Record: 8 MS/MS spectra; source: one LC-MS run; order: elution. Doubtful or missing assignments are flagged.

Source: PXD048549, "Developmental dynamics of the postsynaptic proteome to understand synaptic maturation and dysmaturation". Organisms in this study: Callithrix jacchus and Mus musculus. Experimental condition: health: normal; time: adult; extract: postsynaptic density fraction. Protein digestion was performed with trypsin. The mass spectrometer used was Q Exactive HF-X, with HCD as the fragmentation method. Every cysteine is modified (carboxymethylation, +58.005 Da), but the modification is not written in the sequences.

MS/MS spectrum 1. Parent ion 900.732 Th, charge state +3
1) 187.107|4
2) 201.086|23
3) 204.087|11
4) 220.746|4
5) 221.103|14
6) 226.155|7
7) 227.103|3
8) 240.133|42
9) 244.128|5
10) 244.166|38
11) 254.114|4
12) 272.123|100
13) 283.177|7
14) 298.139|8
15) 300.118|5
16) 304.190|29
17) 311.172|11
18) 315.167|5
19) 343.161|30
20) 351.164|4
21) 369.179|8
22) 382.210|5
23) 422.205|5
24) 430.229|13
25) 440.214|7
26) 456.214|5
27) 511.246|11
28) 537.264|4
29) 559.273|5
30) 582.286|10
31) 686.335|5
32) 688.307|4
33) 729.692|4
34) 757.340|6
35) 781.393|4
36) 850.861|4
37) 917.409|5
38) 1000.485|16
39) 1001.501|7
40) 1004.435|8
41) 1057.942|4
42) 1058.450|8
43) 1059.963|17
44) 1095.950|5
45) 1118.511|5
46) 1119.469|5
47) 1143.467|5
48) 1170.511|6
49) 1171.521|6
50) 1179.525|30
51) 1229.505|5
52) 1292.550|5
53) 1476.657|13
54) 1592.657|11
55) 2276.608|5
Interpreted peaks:
y2 +PK: 244.166
y3++ +E: 187.107
y4 +G: 430.229
y5 +E: 559.273
y6 +E: 688.307
y9 +PSK: 1000.485
y15: 1592.657
y21++: 1059.963
y24++ +PAA: 1179.525
b3 +AAE: 272.123
b4 +A: 343.161
b5 +P: 440.214
b6 +A: 511.246
b7 +A: 582.286
y2-H2O: 226.155
y24-H2O++: 1170.511
b3-H2O: 254.114
b5-H2O: 422.205
a3: 244.128
a4: 315.167
int(AE): 201.086
int(EP): 227.103
int(APA): 240.133
int(EAP): 298.139
int(APAA): 311.172
int(AEAP): 369.179
int(PAAPAE): 537.264
Match: AAEAPAAPAESAAPAAGEEPSKEEGEPK with a calcium ion in place of two protons (+37.947 Da) (unlocalised) (0.40)

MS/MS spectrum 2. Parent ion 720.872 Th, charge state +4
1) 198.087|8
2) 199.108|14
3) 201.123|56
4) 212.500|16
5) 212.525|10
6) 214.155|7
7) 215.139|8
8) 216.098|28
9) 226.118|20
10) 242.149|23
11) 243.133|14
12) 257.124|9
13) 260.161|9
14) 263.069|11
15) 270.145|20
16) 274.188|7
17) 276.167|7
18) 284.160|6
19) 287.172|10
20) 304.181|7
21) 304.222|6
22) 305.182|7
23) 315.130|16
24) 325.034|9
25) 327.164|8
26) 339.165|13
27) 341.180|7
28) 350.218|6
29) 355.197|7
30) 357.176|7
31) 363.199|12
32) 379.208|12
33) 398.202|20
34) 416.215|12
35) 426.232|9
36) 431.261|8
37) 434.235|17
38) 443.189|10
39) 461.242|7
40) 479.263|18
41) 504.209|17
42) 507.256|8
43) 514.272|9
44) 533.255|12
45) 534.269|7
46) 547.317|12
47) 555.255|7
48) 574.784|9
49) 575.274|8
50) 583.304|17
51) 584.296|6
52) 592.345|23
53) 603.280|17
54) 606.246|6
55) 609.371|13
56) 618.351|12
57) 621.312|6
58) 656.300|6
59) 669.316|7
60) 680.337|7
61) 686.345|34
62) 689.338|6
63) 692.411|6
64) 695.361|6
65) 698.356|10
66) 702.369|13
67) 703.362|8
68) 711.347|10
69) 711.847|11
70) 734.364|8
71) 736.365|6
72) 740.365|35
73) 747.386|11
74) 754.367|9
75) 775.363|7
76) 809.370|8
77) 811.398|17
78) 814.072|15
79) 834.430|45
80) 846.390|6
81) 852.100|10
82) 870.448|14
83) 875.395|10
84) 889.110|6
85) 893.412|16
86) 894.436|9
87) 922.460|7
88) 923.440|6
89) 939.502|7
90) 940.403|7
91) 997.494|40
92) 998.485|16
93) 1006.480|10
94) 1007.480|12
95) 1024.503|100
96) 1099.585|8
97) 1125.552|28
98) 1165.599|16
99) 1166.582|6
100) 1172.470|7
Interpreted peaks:
y5: 514.272
y7 +PE: 740.365
y8 +A: 811.398
y9 +K: 939.502
y11 +PE: 1165.599
y11++: 583.304
y23+++: 814.072
y26++++ +PQI: 695.361
b2 +TP: 199.108
b3 +Q: 327.164
y9-NH3: 922.460
y9-H2O++: 461.242
y11-NH3++: 574.784
Match: TPQISCVPQRPAGALHPEKAPEGPQGR via the M+1 peak (0.90)

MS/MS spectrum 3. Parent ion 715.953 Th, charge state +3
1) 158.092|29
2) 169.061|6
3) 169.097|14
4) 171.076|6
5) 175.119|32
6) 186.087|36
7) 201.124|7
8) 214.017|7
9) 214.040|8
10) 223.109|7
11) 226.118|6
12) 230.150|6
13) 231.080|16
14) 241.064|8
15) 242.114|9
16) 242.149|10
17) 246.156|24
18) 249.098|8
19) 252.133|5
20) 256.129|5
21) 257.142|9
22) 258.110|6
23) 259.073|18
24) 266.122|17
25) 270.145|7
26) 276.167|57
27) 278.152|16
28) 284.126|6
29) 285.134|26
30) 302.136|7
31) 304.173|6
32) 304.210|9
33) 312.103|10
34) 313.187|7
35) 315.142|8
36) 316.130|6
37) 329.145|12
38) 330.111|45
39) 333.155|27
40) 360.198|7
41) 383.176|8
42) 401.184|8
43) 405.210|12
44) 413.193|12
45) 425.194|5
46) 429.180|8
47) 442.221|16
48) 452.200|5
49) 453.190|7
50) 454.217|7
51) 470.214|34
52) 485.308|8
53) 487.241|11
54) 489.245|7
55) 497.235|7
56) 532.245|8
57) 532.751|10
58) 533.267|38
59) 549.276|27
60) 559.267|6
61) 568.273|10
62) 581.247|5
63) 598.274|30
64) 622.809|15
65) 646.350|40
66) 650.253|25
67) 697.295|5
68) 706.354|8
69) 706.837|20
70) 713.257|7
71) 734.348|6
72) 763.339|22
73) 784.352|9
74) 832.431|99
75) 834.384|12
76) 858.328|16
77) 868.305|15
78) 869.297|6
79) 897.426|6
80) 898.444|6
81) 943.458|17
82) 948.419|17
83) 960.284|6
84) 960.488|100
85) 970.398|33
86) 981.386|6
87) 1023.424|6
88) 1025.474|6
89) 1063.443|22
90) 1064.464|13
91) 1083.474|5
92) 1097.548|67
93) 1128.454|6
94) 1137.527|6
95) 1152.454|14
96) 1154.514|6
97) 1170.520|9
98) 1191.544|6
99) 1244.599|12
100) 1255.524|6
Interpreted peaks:
y1 +R: 175.119
y2 +A: 246.156
y3 +N: 360.198
y4 +E: 489.245
y5 +C: 650.253
y6 +L: 763.339
y7 +A: 834.384
y8 +N: 948.419
y9 +D: 1063.443
y10 +K: 1191.544
y14++: 858.328
b2 +CP: 259.073
b3 +A: 330.111
b4 +V: 429.180
y1-NH3: 158.092
b2-H2O: 241.064
b3-H2O: 312.103
a2: 231.080
a4: 401.184
Match: CPAVCTCTKDNALCENAR via the M+2 peak (0.99)

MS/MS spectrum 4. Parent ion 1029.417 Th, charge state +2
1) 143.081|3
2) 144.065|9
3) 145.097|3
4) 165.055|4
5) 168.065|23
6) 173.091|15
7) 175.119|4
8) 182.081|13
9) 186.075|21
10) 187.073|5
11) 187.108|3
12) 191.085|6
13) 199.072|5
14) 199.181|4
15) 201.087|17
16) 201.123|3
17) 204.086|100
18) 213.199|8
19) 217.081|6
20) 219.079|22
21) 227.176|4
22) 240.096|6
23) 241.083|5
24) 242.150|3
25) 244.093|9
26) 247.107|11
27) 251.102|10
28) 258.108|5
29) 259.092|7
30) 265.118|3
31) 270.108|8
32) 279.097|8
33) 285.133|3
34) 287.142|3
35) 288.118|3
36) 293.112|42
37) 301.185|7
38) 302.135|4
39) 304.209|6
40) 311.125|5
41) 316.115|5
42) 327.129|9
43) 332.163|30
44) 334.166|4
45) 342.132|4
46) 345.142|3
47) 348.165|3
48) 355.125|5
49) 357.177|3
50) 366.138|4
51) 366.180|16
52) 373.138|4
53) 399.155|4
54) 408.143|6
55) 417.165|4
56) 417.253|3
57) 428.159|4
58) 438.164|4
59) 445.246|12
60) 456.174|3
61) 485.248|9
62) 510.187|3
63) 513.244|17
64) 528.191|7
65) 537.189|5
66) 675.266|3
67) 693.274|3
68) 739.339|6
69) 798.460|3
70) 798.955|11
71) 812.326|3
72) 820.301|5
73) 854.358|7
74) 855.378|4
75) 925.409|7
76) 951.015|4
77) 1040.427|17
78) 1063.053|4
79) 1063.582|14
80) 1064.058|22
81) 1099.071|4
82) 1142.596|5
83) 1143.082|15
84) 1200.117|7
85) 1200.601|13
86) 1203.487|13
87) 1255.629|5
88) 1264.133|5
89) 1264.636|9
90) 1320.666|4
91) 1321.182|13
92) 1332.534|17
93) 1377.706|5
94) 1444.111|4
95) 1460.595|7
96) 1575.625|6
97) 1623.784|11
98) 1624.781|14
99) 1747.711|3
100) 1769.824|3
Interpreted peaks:
y1 +Y: 182.081
y2 +E: 311.125
b3 +IDH: 366.180
b4 +F: 513.244
b6 +PE: 739.339
b7 +D: 854.358
b8 +A: 925.409
b9 +D: 1040.427
b10 +Y: 1203.487
b11 +E: 1332.534
b12 +Q: 1460.595
b13 +D: 1575.625
b15 +TA: 1747.711
y2-H2O: 293.112
b3-H2O: 348.165
a2: 201.123
a4: 485.248
int(DTA-H2O): 270.108
int(DTA): 288.118
int(TAE): 302.135
int(EDA): 316.115
int(QDT-H2O): 327.129
int(QDT): 345.142
int(EQD-H2O): 355.125
int(EQD): 373.138
int(PEDAD): 528.191
Match: IDHFPEDADYEQDTAEY (0.99)

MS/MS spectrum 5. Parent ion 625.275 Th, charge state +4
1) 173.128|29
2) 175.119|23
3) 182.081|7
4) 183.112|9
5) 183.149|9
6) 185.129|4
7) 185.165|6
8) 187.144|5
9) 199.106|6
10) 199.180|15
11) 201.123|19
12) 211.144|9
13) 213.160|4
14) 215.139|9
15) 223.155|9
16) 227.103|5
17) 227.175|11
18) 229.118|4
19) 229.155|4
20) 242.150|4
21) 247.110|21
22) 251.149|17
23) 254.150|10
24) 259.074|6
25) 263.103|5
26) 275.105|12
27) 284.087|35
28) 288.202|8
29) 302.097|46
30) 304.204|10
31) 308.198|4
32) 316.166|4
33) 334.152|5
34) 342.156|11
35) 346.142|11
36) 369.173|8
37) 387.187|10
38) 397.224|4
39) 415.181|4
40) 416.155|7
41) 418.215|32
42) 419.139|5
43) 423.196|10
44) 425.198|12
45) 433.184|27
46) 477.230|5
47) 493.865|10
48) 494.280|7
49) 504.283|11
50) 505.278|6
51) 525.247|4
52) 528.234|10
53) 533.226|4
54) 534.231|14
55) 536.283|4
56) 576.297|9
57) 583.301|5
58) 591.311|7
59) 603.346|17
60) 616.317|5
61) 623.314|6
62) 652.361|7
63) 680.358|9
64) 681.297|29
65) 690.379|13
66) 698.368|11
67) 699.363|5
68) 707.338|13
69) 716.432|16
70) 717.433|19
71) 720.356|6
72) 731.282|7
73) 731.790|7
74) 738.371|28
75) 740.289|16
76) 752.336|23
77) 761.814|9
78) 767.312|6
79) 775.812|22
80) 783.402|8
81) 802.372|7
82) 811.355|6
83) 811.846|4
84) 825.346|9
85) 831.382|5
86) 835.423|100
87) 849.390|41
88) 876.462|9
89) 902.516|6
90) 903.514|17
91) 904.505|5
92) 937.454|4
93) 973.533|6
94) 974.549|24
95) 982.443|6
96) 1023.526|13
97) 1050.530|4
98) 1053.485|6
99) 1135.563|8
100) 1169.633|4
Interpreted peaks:
y1 +R: 175.119
y3 +PC: 433.184
y4 +T: 534.231
y5 +F: 681.297
y6 +A: 752.336
y7 +P: 849.390
y7++: 425.198
b2 +HL: 251.149
b4 +GD: 423.196
b5 +I: 536.283
b6 +S: 623.314
b8 +WQ: 937.454
b12++: 740.289
b13++ +A: 775.812
b14++ +V: 825.346
y3-NH3: 416.155
y7-H2O: 831.382
b12-H2O++: 731.282
a2: 223.155
int(PAF): 316.166
Match: HLGDISWQYPEDAVPAFTPCR plus a calcium ion in place of two protons (+37.947 Da), site not determined (0.90)

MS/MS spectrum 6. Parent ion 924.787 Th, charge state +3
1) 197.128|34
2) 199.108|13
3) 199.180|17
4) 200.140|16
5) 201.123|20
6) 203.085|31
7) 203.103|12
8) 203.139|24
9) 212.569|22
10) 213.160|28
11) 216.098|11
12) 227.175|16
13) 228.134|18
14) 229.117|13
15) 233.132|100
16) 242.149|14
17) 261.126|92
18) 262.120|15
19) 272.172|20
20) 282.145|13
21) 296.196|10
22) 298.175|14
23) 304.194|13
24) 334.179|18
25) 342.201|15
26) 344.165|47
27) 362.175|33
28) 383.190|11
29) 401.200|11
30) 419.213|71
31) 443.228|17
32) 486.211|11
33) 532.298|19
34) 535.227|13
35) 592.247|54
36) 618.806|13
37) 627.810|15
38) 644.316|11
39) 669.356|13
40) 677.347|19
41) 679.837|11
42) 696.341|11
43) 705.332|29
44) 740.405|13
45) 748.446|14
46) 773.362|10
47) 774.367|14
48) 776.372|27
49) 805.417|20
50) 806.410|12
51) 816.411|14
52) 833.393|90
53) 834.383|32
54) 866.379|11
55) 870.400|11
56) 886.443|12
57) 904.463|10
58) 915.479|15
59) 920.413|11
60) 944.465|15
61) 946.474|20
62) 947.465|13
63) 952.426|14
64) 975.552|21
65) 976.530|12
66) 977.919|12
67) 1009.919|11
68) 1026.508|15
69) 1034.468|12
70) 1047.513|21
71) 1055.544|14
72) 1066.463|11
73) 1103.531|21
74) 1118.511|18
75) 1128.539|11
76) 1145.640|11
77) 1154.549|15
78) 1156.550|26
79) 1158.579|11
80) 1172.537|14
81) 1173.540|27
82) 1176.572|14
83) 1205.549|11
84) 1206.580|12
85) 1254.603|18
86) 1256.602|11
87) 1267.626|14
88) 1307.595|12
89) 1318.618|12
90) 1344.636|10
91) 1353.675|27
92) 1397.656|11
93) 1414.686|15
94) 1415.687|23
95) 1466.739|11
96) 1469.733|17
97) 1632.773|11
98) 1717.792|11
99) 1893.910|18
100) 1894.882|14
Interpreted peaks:
y4: 419.213
y5 +L: 532.298
y6 +H: 669.356
y7 +F: 816.411
y8 +V: 915.479
y17++: 944.465
y21++: 1156.550
y23++ +TV: 1256.602
b2 +M[+15.9949]L: 261.126
b3 +T: 362.175
b10: 1055.544
y2-H2O: 203.103
y4-H2O: 401.200
b2-CH4SO: 197.128
b3-CH4SO: 298.175
b3-H2O: 344.165
b4-H2O: 443.228
b17-H2O++: 920.413
b23-H2O++: 1267.626
b24-NH3++: 1318.618
a2: 233.132
a3: 334.179
int(GGF): 262.120
Match: M[+15.9949]LTVGGFYGLDESDLDKVFHLPTTT (0.90)

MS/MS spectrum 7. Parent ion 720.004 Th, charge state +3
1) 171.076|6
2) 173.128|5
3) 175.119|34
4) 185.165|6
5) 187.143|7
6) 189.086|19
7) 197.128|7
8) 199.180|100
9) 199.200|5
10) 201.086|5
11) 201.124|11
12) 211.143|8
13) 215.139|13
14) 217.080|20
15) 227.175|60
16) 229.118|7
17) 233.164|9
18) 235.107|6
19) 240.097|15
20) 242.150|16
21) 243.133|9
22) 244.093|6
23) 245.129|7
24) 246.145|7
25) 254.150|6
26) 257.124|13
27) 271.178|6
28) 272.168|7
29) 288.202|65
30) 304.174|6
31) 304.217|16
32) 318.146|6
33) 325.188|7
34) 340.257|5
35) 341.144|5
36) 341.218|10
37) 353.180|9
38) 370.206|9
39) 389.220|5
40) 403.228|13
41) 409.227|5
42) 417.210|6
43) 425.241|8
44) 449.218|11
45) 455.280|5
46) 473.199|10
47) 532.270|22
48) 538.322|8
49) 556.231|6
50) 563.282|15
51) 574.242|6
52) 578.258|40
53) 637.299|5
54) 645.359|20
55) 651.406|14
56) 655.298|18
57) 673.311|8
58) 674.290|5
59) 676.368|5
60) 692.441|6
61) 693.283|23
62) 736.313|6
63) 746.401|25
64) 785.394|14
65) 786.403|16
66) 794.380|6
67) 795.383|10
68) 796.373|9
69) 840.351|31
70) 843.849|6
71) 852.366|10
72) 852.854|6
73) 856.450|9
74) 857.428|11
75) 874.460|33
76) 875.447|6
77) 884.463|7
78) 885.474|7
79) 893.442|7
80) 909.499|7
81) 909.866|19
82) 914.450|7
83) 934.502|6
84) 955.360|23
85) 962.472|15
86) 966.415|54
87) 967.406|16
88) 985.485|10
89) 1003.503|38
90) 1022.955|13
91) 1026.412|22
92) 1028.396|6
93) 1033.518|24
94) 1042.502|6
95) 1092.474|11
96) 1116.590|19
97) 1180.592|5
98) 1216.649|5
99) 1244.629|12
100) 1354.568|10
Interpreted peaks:
y1 +R: 175.119
y2 +I: 288.202
y3 +C: 449.218
y4 +E: 578.258
y5 +D: 693.283
y6 +F: 840.351
y8 +AD: 1026.412
y11++ +E[+21.9819]AV: 674.290
y14++ +QVE: 852.366
y15++ +D: 909.866
y16++ +L: 966.415
y17++ +L: 1022.955
b2 +IL: 227.175
b3 +L: 340.257
b4 +D: 455.280
b8: 962.472
b9 +A: 1033.518
y2-NH3: 271.178
y14-NH3++: 843.849
a2: 199.180
int(AVA): 242.150
Match: ILLDQVEEAVADFDECIR with a sodium ion in place of a proton (+21.982 Da) (unlocalised) (0.90)

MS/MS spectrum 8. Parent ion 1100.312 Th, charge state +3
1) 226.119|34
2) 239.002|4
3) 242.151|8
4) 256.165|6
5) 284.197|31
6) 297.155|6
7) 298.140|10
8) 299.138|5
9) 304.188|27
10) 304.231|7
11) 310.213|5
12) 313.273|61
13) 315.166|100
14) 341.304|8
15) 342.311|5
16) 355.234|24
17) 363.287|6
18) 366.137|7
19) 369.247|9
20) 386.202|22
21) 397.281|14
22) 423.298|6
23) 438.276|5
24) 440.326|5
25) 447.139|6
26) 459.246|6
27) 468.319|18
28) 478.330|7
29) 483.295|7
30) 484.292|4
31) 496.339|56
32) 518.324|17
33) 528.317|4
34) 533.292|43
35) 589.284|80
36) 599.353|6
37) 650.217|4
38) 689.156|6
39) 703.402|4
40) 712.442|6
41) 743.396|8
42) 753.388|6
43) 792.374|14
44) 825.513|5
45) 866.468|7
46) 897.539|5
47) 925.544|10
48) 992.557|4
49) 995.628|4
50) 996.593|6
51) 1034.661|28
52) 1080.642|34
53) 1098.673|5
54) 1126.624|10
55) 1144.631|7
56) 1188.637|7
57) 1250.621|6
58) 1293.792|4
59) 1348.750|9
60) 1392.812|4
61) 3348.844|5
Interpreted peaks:
y3 +PQA: 315.166
y4 +A: 386.202
b3 +ALV: 284.197
b4 +I: 397.281
b5 +A: 468.319
b10: 995.628
b13 +AQV: 1293.792
y3-H2O: 297.155
y3-NH3: 298.140
a5: 440.326
int(GIA): 242.151
int(LLQ): 355.234
int(PLFGI): 528.317
int(PLFGIA): 599.353
Match: ALVIAPLFGIAQVVYFLGIAESLLGLLQAPQA via the M+3 peak (0.90)